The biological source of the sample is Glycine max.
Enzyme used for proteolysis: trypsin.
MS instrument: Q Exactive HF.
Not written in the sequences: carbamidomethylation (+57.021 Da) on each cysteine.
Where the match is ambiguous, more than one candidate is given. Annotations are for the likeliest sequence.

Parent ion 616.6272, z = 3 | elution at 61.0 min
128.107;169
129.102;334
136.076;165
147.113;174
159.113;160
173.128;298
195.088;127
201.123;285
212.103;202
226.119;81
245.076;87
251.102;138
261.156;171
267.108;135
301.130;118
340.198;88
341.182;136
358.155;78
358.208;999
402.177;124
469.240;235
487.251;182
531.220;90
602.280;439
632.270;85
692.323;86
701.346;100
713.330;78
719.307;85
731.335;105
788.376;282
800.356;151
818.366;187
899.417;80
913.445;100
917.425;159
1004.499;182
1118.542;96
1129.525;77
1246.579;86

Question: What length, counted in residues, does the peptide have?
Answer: Length: 16 residues.

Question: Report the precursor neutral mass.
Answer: Mass (neutral) 1846.860 Da, computed as (m/z − 1.00728) × 3.

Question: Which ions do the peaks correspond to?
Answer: 129.102 = y1-H2O | 136.076 = immonium Y | 147.113 = y1 | 173.128 = a2 | 201.123 = b2 | 212.103 = internal-PN | 245.076 = internal-DE | 261.156 = y2 | 267.108 = internal-HE | 301.130 = internal-YH | 340.198 = y3-H2O | 341.182 = y3-NH3 | 358.208 = y3 | 402.177 = internal-TYH | 469.240 = y4-H2O | 487.251 = y4 | 531.220 = internal-TYHE | 602.280 = y5 | 692.323 = y12²⁺ | 701.346 = y6 | 713.330 = b6-H2O | 731.335 = b6 | 788.376 = y7 | 800.356 = b7-H2O | 818.366 = b7 | 899.417 = y8-H2O | 913.445 = b8-H2O | 917.425 = y8 | 1129.525 = b10-H2O

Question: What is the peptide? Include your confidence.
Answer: VTTYHESIESVDEPNK
Certainty: 99%